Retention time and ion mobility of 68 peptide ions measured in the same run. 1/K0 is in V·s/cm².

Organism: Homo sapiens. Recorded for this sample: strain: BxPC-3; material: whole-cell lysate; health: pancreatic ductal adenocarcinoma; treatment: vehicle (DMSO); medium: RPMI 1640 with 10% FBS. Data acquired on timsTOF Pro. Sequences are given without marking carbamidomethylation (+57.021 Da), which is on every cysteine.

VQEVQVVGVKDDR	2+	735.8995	21.3	1.010
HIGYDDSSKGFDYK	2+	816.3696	21.8	1.060
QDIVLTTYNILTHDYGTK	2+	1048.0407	48.8	1.260
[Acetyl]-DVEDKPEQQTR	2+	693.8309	17.2	0.956
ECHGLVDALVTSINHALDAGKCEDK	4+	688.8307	49.6	0.932
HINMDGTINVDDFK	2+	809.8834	34.1	1.054
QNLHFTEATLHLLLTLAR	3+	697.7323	52.1	0.979
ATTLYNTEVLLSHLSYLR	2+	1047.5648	50.3	1.282
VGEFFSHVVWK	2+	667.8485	37.9	0.982
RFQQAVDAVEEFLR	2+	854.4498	45.1	1.093
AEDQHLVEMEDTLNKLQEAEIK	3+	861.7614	42.8	1.042
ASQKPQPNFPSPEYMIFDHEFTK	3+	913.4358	41.5	0.999
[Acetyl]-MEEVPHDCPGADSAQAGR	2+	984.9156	26.8	1.137
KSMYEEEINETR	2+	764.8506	20.7	1.038
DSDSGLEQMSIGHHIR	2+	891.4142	25.5	1.100
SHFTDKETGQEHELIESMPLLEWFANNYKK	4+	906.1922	49.7	1.113
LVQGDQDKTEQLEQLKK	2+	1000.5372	20.8	1.179
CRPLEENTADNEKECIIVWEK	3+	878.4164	30.9	0.962
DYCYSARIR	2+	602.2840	25.7	0.912
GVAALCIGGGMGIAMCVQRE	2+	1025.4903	58.3	1.170
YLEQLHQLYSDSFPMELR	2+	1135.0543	47.3	1.250
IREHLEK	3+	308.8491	9.8	0.691
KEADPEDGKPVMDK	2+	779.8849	13.5	1.004
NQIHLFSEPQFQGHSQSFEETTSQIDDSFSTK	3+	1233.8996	40.8	1.105
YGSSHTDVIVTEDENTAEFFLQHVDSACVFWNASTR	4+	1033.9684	58.8	0.971
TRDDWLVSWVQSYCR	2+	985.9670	47.7	1.144
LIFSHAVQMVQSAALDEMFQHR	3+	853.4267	51.2	1.109
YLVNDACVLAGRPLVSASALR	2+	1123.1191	41.4	1.296
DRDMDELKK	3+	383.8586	12.9	0.687
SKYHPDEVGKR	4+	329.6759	9.9	0.679
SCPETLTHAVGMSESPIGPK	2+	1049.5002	31.5	1.205
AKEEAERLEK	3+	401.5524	10.1	0.731
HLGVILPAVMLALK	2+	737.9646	50.8	1.058
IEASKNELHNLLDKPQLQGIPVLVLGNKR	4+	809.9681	41.8	1.048
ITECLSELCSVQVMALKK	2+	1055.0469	40.0	1.267
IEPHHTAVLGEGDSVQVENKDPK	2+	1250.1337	20.1	1.243
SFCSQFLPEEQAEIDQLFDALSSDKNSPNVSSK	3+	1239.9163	58.6	1.102
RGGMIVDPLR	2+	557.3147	26.8	0.876
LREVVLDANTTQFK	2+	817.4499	29.6	1.072
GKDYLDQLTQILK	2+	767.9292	46.2	1.075
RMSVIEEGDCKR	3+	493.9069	14.3	0.815
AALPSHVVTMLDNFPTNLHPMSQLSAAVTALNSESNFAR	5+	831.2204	56.4	1.067
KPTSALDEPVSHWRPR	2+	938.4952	22.4	1.108
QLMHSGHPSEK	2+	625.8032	7.4	0.951
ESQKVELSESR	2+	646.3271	14.3	0.926
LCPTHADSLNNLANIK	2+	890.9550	29.7	1.118
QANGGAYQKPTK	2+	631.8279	10.0	0.913
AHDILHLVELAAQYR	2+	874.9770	44.4	1.152
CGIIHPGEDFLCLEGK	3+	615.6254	40.1	0.841
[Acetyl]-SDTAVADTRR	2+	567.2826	15.7	0.912
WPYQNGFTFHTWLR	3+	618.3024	35.9	0.846
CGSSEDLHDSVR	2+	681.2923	14.3	0.963
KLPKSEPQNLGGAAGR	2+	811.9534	17.1	1.039
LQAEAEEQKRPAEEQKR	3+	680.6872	11.8	0.895
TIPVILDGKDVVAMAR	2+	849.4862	40.9	1.201
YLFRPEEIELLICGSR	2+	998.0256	51.1	1.188
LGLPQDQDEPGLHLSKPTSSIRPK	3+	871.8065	28.7	0.967
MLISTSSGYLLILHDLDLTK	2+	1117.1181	56.3	1.365
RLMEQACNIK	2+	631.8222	17.2	0.944
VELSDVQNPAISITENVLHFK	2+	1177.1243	52.8	1.304
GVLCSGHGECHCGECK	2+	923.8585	11.8	1.112
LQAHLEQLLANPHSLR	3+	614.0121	32.7	0.919
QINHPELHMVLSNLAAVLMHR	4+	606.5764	49.5	0.907
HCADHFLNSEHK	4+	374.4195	12.1	0.704
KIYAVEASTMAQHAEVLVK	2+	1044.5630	32.9	1.345
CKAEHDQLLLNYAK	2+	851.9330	23.5	1.090
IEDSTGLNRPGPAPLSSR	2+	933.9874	24.1	1.120
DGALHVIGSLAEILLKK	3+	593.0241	54.5	0.882